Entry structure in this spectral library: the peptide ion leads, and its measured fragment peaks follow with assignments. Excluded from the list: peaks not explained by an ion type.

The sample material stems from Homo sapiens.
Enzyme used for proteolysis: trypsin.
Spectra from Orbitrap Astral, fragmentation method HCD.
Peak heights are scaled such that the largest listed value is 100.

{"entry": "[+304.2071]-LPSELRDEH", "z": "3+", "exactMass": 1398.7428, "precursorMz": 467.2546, "mz_values": [110.071,156.076,267.108,285.118,305.214,335.168,385.217,390.303,418.298,461.249,491.732,558.321,602.381,613.835,622.843,669.332,731.424,798.374,885.405,964.452,982.457], "intensity_values": [100,46,11,8,26,12,8,21,87,10,23,35,10,6,23,16,7,13,17,11,55], "assignment": ["imm(H)","y1","y2-H2O","y2","tag ion","y5^2+","int. LRD","a1","b1","precursor-H2O^3+","y8^2+","b7^2+","b3","b8-H2O^2+","b8^2+","y5","b4","y6","y7","y8-H2O","y8"]}
ID confidence: 99%

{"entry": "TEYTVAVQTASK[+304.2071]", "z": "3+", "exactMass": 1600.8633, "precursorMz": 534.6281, "mz_values": [136.076,171.113,201.123,203.102,228.134,231.097,254.148,265.117,269.680,272.161,299.171,305.213,394.161,410.741,435.224,451.320,477.195,520.341,538.350,609.393,647.305,665.314,692.428,710.435], "intensity_values": [35,15,18,90,11,50,9,11,9,15,12,11,14,13,34,52,12,13,100,18,22,31,12,27], "assignment": ["imm(Y)","int. VA","int. TV","a2","int. VQ","b2","int. TVA-H2O","int. YT","y2^2+","int. TVA","int. AVQ","tag ion","b3","y5-H2O^2+","int. YTVA","y1","b4-H2O","y2-H2O","y2","y3","b6-H2O","b6","y4-H2O","y4"]}
ID confidence: 99%

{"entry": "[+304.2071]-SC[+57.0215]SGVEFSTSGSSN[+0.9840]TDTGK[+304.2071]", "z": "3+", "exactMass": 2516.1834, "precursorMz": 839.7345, "mz_values": [120.080,305.216,392.247,404.231,451.321,508.343,548.776,552.275,609.392,639.307,678.315,696.329,724.421,795.396,834.064,924.442,940.499,1043.510,1071.515,1114.552], "intensity_values": [77,22,26,38,28,60,23,17,82,26,21,78,46,68,22,100,28,51,55,27], "assignment": ["imm(F)","tag ion","b1","y5-H2O^2+","y1","y2","y8-H2O^2+","b2","y3","b3","b4-H2O","b4","y4","b5","precursor-NH3^3+","b6","y6","a7","b7","y8"]}
ID confidence: 90%

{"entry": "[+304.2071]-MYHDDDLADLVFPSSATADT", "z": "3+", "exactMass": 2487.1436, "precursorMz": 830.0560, "mz_values": [110.071,120.081,185.091,217.082,288.117,426.206,436.252,541.232,597.776,599.316,624.282,633.292,633.789,690.804,691.304,747.355,796.881,870.413,896.401], "intensity_values": [14,28,10,8,19,19,12,59,20,22,6,10,13,87,100,31,32,7,13], "assignment": ["imm(H)","imm(F)","int. PS","y2-H2O","y3-H2O","b4^2+","b1","b6^2+","b7^2+","b2","b8-H2O^2+","b8^2+","b8^2+ M+1","b9^2+","b9^2+ M+1","b10^2+","b11^2+","b12^2+","y9"]}
ID confidence: 99%